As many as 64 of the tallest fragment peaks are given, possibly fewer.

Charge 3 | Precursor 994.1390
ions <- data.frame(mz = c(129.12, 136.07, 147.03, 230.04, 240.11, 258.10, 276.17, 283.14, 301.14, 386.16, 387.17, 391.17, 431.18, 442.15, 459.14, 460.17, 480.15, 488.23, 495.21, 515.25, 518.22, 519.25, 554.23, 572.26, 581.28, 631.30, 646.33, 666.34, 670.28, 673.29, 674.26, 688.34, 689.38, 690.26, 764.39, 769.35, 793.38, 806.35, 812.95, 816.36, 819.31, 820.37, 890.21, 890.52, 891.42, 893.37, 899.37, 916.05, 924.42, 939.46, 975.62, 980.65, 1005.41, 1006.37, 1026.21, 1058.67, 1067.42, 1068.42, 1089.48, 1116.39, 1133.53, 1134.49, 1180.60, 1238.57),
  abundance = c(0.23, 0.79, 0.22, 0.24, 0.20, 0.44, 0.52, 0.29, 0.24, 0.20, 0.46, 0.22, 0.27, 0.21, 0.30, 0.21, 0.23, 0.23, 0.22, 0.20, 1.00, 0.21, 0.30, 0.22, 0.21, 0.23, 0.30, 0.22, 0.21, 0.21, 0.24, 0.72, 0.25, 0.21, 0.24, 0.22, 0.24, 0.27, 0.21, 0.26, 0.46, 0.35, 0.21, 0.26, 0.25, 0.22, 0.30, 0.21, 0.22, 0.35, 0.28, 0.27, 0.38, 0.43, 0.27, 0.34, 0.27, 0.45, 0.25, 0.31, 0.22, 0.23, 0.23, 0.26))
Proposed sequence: KVAYFGTGDQIGYADNFQDAMGILEEK (confidence 99%)
Mods: none; Molecular formula: C133H198N32O44S; Error: -0.3 ppm; Intensity explained: 44%; Bonds covered: 13 of 26; Protein match: Flavodoxin (fld, O52659); Residues: 84-110; Species: Trichodesmium erythraeum; Order taken from the database: K1-G6, T7-D9, G12-F17, L24-E25
Fragment assignments: 147.03 = y1 +K, 276.17 = y2 +E, 518.22 = y4 +LE, 631.30 = y5 +I, 688.34 = y6 +G, 819.31 = y7 +M, 890.52 = y8 +A, 1005.41 = y9 +D, 1133.53 = y10 +Q, 666.34 = b6, 939.46 = b9 +TGD, 1067.42 = b10 +Q, 1180.60 = b11 +I, 924.42 = b17++, 129.12 = y1-H2O, 258.10 = y2-H2O, 387.17 = y3-H2O, 670.28 = y6-H2O, 806.35 = b8-H2O, 581.28 = a5, 136.07 = immonium Y, 519.25 = y4 13C, 689.38 = y6 13C

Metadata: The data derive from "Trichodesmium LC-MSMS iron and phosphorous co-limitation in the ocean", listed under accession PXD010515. The sample was taken from Trichodesmium erythraeum IMS101. Conditions of this sample: strain: IMS101. The sample was digested using trypsin. Spectra were acquired on Orbitrap Fusion. Fragment m/z values are accurate only to about 0.5.